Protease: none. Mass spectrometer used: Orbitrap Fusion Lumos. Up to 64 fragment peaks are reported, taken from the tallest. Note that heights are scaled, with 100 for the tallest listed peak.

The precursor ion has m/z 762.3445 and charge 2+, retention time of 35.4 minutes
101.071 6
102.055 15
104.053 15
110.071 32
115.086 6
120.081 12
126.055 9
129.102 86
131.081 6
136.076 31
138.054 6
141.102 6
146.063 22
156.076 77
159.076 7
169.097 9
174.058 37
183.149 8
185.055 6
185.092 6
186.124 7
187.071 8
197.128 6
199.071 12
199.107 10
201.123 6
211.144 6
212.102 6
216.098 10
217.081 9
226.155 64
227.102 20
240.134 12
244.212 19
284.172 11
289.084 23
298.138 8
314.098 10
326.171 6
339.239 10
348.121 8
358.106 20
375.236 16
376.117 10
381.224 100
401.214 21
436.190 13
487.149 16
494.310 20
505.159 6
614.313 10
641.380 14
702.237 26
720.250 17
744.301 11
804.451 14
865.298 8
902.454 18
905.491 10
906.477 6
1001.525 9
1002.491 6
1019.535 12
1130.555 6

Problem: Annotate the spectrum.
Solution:
381.22,y3
156.08,y1
226.16,int PK
174.06,b1
110.07,imm H
136.08,imm Y
702.24,b6-H2O
289.08,b2
146.06,a1
494.31,y4
358.11,b3-H2O
720.25,b6
487.15,b4-H2O
102.06,imm E
104.05,imm M
641.38,y5
804.45,y6
120.08,imm F
199.07,int SE-H2O
1019.54,y8
284.17,y2
376.12,b3
905.49,y7
339.24,int LPK
216.10,int NT
217.08,int SE
1001.53,y8-H2O
183.15,int LP-CO
865.30,b7-H2O
348.12,a3
1130.56,y9-H2O
1002.49,y8-NH3
505.16,b4
211.14,int LP

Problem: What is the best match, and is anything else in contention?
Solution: (ac)-MDSENTYFLPKH, probability 99%

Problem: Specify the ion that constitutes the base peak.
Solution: m/z 381.224 is due to y3, that is, the last 3 residues (PKH), charge 1+.

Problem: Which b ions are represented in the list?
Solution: b1, b2, b3, b4 and b6.

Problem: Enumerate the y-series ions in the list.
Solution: y1, y2, y3, y4, y5, y6, y7 and y8.